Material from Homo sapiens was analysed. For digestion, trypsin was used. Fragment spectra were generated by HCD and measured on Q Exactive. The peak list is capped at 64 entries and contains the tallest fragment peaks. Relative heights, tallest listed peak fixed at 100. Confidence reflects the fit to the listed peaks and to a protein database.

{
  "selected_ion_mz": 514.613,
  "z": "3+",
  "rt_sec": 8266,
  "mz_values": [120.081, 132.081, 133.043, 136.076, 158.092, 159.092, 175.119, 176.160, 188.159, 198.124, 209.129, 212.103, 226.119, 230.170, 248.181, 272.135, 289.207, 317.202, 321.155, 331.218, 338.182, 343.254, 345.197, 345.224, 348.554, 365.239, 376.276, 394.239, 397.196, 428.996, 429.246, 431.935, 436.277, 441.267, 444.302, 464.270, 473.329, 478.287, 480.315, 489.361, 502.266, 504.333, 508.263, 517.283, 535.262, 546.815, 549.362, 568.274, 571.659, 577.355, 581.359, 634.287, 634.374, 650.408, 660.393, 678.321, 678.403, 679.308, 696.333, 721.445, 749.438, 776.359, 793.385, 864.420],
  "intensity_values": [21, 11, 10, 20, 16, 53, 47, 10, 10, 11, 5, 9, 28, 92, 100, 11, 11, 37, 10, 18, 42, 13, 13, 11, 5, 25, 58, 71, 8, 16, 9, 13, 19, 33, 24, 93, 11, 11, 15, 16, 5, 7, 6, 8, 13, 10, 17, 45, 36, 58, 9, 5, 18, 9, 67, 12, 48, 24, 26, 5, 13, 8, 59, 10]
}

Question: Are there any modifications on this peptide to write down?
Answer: Yes, modified as follows: a TMT 6/10/11-plex tag on the N-terminus.

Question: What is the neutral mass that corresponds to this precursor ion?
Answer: 1540.817 Da, calculated as (m/z − 1.00728) × 3.

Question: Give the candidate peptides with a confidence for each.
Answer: [+229.1629]-SFLTAPQTEYR 0.90

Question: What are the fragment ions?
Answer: Imm-F = 120.081, Imm-Y = 136.076, y1-NH3 = 158.092, y1 = 175.119, int PQ-CO = 198.124, int PQ = 226.119, cleaved tag = 230.170, a1 = 289.207, b1 = 317.202, y2-NH3 = 321.155, y2 = 338.182, y6++ = 397.196, a2 = 436.277, b2 = 464.270, a3 = 549.362, y4 = 568.274, b3 = 577.355, a4 = 650.408, b4-H2O = 660.393, y5-H2O = 678.321, b4 = 678.403, y5-NH3 = 679.308, y5 = 696.333, a5 = 721.445, b5 = 749.438, y6-NH3 = 776.359, y6 = 793.385, y7 = 864.420

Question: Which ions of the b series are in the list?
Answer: b1, b2, b3, b4 and b5.

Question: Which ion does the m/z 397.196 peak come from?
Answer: What appears at m/z 397.196 is y6++, namely the last 6 residues (PQTEYR), charge 2+.

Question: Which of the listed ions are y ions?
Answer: y1, y2, y4, y5, y6 and y7.

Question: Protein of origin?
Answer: UDP-glucuronosyltransferase 1A6 (UGT1A6, P19224), residues 103 to 113.